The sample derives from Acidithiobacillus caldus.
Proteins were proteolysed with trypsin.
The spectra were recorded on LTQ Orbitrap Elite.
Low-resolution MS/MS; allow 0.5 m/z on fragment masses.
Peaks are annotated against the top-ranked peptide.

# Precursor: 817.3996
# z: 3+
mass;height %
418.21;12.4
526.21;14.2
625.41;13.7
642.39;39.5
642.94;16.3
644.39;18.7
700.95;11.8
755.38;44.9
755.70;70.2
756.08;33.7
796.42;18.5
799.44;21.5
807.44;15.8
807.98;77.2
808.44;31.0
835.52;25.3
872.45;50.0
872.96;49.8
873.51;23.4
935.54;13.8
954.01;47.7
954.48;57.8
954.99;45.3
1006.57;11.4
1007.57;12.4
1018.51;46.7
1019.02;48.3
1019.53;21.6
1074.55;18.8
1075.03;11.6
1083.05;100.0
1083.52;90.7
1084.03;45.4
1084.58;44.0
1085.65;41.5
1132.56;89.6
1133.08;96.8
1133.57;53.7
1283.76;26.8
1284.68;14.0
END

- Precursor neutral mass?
  It is 2449.177 Da, since (m/z − 1.00728) × 3 gives that value.

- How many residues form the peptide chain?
  It has 21 residues.

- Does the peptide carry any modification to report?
  No.

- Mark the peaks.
  625.41 is y5, 835.52 is y7 +PL, 418.21 is y7^2+, 644.39 is y11^2+, 700.95 is y12^2+ +L, 872.45 is y15^2+ +LDD, 954.01 is y16^2+ +Y, 1018.51 is y17^2+ +E, 1083.05 is y18^2+ +E, 1132.56 is y19^2+ +V, 755.70 is y19^3+, 935.54 is b8, 808.44 is b14^2+, 526.21 is b5-18, 799.44 is b14-18^2+

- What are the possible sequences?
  {"SVVEEYLDDLHDEAPLALHER": 0.99}

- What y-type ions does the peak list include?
  y5, y7, y11, y12, y15, y16, y17, y18 and y19.

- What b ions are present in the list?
  b8 and b14.